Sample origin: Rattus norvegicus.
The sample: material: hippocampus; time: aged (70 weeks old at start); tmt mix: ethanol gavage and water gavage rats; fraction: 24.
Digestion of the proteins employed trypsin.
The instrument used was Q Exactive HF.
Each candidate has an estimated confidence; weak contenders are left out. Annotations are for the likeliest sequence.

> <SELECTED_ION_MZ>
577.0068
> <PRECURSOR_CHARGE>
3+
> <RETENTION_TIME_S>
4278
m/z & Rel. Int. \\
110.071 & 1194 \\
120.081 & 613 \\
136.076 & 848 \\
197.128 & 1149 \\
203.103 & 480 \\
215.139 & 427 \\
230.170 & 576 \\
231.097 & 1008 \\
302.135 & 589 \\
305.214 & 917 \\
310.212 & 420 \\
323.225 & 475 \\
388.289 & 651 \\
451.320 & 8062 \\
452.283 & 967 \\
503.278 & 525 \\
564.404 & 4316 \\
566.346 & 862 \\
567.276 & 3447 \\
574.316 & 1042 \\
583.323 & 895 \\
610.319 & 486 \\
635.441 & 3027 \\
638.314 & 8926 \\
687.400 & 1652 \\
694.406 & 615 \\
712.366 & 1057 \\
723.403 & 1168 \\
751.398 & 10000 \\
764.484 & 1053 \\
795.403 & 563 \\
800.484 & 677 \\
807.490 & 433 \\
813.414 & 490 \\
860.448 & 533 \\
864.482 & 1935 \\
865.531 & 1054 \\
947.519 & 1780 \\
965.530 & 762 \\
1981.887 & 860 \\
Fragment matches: 451.320 is y1 +K[TMTpro] | 564.404 is y2 +I | 635.441 is y3 +A | 764.484 is y4 +E | 865.531 is y5 +T | 567.276 is b2 +[TMTpro]-M[Oxidation]D | 638.314 is b3 +A | 751.398 is b4 +I | 864.482 is b5 +L | 965.530 is b6 +T | 503.278 is b2-CH4SO | 574.316 is b3-CH4SO | 687.400 is b4-CH4SO | 800.484 is b5-CH4SO | 947.519 is b6-H2O | 610.319 is a3 | 723.403 is a4 | 197.128 is LT-H2O internal | 203.103 is TE-CO internal | 215.139 is LT internal | 231.097 is TE internal | 302.135 is TEA internal | 305.214 is intact tag
Top candidate: [TMTpro]-M[Oxidation]DAILTEAIK[TMTpro]
Confidence in the match: almost certain
Molecular formula: C64[13C]14H135N13[15N]4O23S | Error: -0.2 ppm | Backbone bonds with an ion: 8 of 9 | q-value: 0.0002 | From protein: Heterochromatin protein 1-binding protein 3 (Hp1bp3, Q6P747) | Species: Rattus norvegicus | Precursor neutral mass: 1727.999 Da | Stretches of unproven order: M1-D2